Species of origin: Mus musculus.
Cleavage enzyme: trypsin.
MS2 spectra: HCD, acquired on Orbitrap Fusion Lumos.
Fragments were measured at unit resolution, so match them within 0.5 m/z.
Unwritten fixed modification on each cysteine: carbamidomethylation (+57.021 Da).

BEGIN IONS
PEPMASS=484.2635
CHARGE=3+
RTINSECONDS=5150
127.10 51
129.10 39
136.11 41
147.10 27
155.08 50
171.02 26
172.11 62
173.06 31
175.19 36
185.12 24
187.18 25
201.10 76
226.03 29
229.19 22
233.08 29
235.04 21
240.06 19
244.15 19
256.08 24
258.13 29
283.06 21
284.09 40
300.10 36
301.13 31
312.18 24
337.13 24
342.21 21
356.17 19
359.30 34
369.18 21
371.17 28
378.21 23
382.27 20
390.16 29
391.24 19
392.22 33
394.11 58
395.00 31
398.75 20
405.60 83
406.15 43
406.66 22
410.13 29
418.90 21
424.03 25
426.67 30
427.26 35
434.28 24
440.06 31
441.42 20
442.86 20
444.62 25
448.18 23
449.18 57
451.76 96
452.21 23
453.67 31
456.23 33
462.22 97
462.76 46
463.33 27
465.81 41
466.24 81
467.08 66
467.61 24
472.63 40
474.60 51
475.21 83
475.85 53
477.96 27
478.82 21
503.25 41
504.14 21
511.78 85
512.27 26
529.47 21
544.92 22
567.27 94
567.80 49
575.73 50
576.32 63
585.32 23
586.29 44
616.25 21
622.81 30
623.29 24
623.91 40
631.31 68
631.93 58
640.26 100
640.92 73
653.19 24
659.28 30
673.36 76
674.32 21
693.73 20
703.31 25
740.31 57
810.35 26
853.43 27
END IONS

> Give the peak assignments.
y1 175.19; y3 390.16; y4 503.25; y5 616.25; y6 673.36; y6^2 337.13; y7 810.35; y7^2 405.60; y8^2 462.22; y9^2 511.78; y10^2 576.32; y11^2 640.26; b2 172.11; b9^2 475.21; y2-H2O 258.13; b3-H2O 283.06; y6 M+1 674.32

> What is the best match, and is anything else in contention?
GNEQVLHGLLNTR
Assignment confidence: 0.99
Competing matches: none in contention

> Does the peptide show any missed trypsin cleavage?
No site was missed.